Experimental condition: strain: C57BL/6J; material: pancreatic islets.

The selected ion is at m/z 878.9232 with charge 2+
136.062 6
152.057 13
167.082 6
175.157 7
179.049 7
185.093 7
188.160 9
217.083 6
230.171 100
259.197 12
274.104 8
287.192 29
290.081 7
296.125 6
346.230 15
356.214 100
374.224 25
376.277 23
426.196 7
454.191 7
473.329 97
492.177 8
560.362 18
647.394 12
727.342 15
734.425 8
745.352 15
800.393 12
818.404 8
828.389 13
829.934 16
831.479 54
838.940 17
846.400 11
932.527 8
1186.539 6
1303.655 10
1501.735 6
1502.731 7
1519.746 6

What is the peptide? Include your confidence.
[+229.1629]-GS[+79.9663]PC[+57.0215]NTPSSSPK[+229.1629]
Estimated confidence: very high

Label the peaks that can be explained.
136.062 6 unassigned
152.057 13 unassigned
167.082 6 internal PS-H2O
175.157 7 unassigned
179.049 7 unassigned
185.093 7 internal PS
188.160 9 unassigned
217.083 6 unassigned
230.171 100 cleaved tag
259.197 12 a1
274.104 8 unassigned
287.192 29 b1
290.081 7 unassigned
296.125 6 unassigned
346.230 15 unassigned
356.214 100 b2-H3PO4
374.224 25 unassigned
376.277 23 y1
426.196 7 a2
454.191 7 b2
473.329 97 y2
492.177 8 unassigned
560.362 18 y3
647.394 12 y4
727.342 15 b5-H3PO4
734.425 8 y5
745.352 15 unassigned
800.393 12 unassigned
818.404 8 unassigned
828.389 13 b6-H3PO4
829.934 16 precursor-H3PO4^2
831.479 54 y6
838.940 17 unassigned
846.400 11 unassigned
932.527 8 y7
1186.539 6 b10-H3PO4
1303.655 10 y10
1501.735 6 unassigned
1502.731 7 unassigned
1519.746 6 unassigned